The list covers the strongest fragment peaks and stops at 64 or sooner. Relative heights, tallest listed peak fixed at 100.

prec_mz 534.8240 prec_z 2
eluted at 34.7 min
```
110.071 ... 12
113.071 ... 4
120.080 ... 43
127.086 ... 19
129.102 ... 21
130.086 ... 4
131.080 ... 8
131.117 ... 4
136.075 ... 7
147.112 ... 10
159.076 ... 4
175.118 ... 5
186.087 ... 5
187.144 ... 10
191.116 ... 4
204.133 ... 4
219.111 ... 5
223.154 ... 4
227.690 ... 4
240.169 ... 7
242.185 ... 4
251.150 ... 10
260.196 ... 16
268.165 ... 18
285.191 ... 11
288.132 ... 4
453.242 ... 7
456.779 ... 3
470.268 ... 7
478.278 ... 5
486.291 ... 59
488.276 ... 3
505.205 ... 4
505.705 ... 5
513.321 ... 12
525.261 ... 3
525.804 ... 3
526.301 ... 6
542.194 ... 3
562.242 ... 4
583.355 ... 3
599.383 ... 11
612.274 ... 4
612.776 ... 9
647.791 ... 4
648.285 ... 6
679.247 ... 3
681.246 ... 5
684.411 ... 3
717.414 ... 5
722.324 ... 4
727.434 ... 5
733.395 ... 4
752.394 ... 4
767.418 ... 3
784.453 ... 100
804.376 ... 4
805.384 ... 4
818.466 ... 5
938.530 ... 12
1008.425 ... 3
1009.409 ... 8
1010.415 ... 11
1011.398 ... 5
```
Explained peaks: 129.102 = y1-18; 130.086 = y1-17; 147.112 = y1; 186.087 = internal-GQ; 242.185 = y2-18; 260.196 = y2; 268.165 = b2-17; 285.191 = b2; 453.242 = b4-17; 470.268 = b4; 478.278 = y8^2; 486.291 = y4; 583.355 = b5; 727.434 = y6; 784.453 = y7; 938.530 = y8-17
Leading candidate: LK(+43.01)GQIPEIK
How sure: very likely
PTMs: carbamylation on K2; Chemical formula: C48H85N13O14; Calculated mass: 1067.6339 Da; Precursor error: -0.4 ppm; Share of listed intensity explained: 48%; Protein: Prefoldin subunit 3 (VBP1, P61758); Location: 74-82; Measured neutral mass: 1067.633 Da; Residues whose order the peaks leave open: P6-E7

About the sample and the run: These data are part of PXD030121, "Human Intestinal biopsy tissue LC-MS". The analysed material came from Homo sapiens. Experimental condition: material: colon biopsy tissue; clinical group: severe ulcerative colitis; treatment: none (no infliximab history). Proteolytic enzyme: trypsin. Acquisition details: instrument Orbitrap Exploris 480, fragmentation HCD.